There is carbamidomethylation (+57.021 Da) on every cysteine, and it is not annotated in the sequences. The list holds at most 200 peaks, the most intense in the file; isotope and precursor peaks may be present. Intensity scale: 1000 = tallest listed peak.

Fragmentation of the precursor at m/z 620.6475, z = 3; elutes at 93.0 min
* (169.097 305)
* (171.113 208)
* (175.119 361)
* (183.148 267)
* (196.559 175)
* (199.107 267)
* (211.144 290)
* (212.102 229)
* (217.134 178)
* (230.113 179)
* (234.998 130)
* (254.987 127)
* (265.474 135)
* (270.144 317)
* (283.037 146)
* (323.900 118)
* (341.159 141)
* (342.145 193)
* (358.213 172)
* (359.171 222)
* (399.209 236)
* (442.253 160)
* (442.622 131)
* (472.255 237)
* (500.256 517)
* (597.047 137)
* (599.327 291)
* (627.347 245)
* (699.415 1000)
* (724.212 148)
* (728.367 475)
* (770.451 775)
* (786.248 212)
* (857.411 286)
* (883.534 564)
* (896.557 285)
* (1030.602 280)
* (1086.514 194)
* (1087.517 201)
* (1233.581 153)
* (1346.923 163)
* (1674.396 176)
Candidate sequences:
  TPAFPIFTQEEVTSHR, 0.99
Molecular formula: C84H126N22O26; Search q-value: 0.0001; Protein match: Sulfite oxidase, mitochondrial (SUOX, A0A671Y9Y1); Position in protein: 90-105; Organism: Sparus aurata; Neutral mass: 1858.921 Da; Order taken from the database: T1-P2, F4-I6, T8-Q9, S14-H15
Fragment matches: y(1)+ 175.119 | y(3)+ 399.209 | y(4)+ 500.256 | y(5)+ 599.327 | y(6)+ 728.367 | y(7)+ 857.411 | y(9)+ 1086.514 | y(10)+ 1233.581 | b(2)+ 199.107 | b(3)+ 270.144 | b(6)+ 627.347 | a(2)+ 171.113 | int(FPI) 358.213 | y(9)+ iso1 1087.517
Apparently also in the isolation window: NPFLAPVTLNR (2+), giving b(2)+ 212.102 | b(3)+ 359.171 | b(4)+ 472.255 | y(6)+ 699.415 | y(7)+ 770.451 | y(8)+ 883.534 | y(9)+ 1030.602

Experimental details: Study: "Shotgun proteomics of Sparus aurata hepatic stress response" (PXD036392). The sample material stems from Sparus aurata. Conditions of this sample: material: liver; trial: overcrowding; time: 54 days. For digestion, trypsin was used. Note that the instrument was Q Exactive.